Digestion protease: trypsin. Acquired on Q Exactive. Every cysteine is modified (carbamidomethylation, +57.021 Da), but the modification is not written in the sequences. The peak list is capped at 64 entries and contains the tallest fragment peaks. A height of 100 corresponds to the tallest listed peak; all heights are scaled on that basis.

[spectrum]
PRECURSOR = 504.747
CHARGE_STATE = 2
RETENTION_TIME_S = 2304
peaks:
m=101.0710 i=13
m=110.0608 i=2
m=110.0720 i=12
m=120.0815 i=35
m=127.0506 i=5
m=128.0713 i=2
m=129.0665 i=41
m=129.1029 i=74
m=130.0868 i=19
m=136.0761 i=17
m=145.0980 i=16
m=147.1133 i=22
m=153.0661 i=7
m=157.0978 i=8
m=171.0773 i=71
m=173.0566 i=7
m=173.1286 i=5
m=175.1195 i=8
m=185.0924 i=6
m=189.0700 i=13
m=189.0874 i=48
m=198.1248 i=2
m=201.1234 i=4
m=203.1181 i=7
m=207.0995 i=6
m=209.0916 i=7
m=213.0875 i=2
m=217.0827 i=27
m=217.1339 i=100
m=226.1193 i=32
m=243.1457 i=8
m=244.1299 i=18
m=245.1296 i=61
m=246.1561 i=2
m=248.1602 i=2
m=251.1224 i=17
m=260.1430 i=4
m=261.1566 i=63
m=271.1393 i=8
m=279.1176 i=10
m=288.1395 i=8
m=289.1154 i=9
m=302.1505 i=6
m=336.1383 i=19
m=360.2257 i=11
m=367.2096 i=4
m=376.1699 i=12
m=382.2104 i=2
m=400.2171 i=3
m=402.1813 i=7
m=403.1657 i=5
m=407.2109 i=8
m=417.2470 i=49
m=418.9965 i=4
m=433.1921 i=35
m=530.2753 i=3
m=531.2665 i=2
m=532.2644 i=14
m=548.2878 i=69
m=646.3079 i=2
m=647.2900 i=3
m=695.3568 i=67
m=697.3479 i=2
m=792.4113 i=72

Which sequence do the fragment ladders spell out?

At charge 2+, a precursor m/z of 504.747 gives a neutral mass of 1007.479 Da.

The y ladder begins at 19.018 (water plus a proton) and is read from the C-terminus:
y1 147.1133: +128.0955 = K
y2 261.1566: +114.0433 = N
y3 360.2257: +99.0691 = V
y4 417.2470: +57.0213 = G
y5 548.2878: +131.0408 = M
y6 695.3568: +147.0690 = F
y7 792.4113: +97.0545 = P
Beyond the last y ion, up to the whole peptide (MH+): 216.08 = tentatively D + T, or E + S, order unknown

Sequence with mass gaps: [gap 216.08]PFMGVNK.

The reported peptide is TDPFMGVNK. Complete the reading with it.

TD accounts for the 216.08 gap (calc. 216.075).
Total: 1007.475 Da calculated, 1007.479 Da from the precursor.

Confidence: 0.99
Labelled peaks:
| m/z | ion |
|---|---|
| 147.1133 | y1 |
| 261.1566 | y2 |
| 360.2257 | y3 |
| 417.2470 | y4 |
| 548.2878 | y5 |
| 695.3568 | y6 |
| 792.4113 | y7 |
| 217.0827 | b2 |
| 129.1029 | y1-18 |
| 130.0868 | y1-17 |
| 243.1457 | y2-18 |
| 244.1299 | y2-17 |
| 400.2171 | y4-17 |
| 531.2665 | y5-17 |
| 189.0874 | a2 |
| 157.0978 | internal GV |
| 185.0924 | internal DP-28 |
| 189.0700 | internal MG |
| 213.0875 | internal DP |
| 217.1339 | internal PF-28 |
| 245.1296 | internal PF |
| 251.1224 | internal FM-28 |
| 271.1393 | internal GVN |
| 279.1176 | internal FM |
| 288.1395 | internal MGV |
| 336.1383 | internal FMG |
| 376.1699 | internal PFM |
| 402.1813 | internal MGVN |
| 433.1921 | internal PFMG |
| 532.2644 | internal PFMGV |
| 646.3079 | internal PFMGVN |
| 120.0815 | imm. F |